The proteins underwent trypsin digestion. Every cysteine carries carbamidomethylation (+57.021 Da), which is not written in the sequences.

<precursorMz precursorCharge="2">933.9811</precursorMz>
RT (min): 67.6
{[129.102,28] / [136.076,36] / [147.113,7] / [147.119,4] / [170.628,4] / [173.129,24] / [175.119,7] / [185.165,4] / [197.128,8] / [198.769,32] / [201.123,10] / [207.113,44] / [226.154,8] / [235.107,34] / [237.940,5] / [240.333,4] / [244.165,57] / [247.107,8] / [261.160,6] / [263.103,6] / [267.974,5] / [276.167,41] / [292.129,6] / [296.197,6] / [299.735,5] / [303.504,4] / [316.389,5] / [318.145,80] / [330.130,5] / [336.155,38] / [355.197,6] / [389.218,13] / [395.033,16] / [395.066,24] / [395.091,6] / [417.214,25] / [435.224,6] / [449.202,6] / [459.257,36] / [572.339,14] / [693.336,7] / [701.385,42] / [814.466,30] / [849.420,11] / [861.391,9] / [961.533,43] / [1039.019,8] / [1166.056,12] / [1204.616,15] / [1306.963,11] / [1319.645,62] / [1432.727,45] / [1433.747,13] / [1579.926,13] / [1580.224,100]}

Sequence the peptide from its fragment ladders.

Precursor m/z 933.9811, charge 2+, neutral mass 1865.948 Da.

The y series goes from the C-terminus, and its starting value is water plus a proton (19.018):
y1 147.113: +128.095 = K
y2 244.165: +97.052 = P
y4 459.257: +215.092 = a gap that fits N + T, or Q + S (order open)
y5 572.339: +113.082 = L/I
y6 701.385: +129.046 = E
y7 814.466: +113.081 = L/I
y8 961.533: +147.067 = F
y10 1204.616: +243.083 = a gap that fits D + Q, or E + N, or G + W (order open)
y11 1319.645: +115.029 = D
y12 1432.727: +113.082 = L/I
Intact peptide (MH+) less the final y ion: 434.23 = a gap that this step does not resolve

For the b series, read from the N-terminus and start from a proton (1.007):
b2 235.107: +234.100 = a gap that fits A + Y, or F + S, or H + P (order open)
b3 336.155: +101.048 = T
b4 435.224: +99.069 = V

Reading, N- to C-terminus: [234.100 Da]TVLD[243.083 Da]FLEL[215.092 Da]PK (unresolved stretches are given as masses). Read L as L or I.

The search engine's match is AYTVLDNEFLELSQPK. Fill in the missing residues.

- AY: calculated 234.100, observed 234.100
- NE: calculated 243.086, observed 243.083
- SQ: calculated 215.091, observed 215.092
The whole peptide comes to 1865.941 Da, against 1865.948 measured.

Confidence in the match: 0.99
Fragment assignments: y1-H2O (129.102) | Imm-Y (136.076) | y1 (147.113) | TV-CO internal (173.129) | TV internal (201.123) | a2 (207.113) | y2-H2O (226.154) | b2 (235.107) | y2 (244.165) | FL internal (261.160) | b3-H2O (318.145) | b3 (336.155) | y3-NH3 (355.197) | b4-H2O (417.214) | b4 (435.224) | y4 (459.257) | y5 (572.339) | y6 (701.385) | y7 (814.466) | y8 (961.533) | y10 (1204.616) | y11 (1319.645) | y12 (1432.727)